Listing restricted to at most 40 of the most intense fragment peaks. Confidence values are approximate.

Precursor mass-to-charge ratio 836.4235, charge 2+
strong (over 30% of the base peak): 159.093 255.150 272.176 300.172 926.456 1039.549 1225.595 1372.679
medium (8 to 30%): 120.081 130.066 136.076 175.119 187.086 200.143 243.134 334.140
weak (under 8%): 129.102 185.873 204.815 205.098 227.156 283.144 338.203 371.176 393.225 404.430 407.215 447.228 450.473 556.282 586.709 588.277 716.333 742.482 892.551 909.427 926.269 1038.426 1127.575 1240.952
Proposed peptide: WLFGELPLC(cam)YFAR [99%]
Mods: carbamidomethylation on C9; Calculated mass: 1670.8279 Da; Precursor error: +2.7 ppm; Backbone bonds with an ion: 7 of 12; Neutral mass: 1670.832 Da; Order not shown by the fragments: W1-L2, G4-E5, P7-C9, F11-A12
Peak labels:
- y1, 175.119
- y3, 393.225
- y4, 556.282
- y7, 926.456
- y8, 1039.549
- y10, 1225.595
- y11, 1372.679
- b2, 300.172
- y7-NH3, 909.427
- a2, 272.176
- FG internal, 205.098
- EL internal, 243.134
- FGE internal, 334.140
- PLC(cam) internal, 371.176
- LFGE internal, 447.228
- immonium F, 120.081
- immonium Y, 136.076
- immonium W, 159.093

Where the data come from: Sample organism: Homo sapiens. The sample: run type: fraction series; material: kidney cortex biopsy, pooled; fraction: gel slice 12. The digesting enzyme was trypsin. The experiment used Q Exactive HF as its mass spectrometer.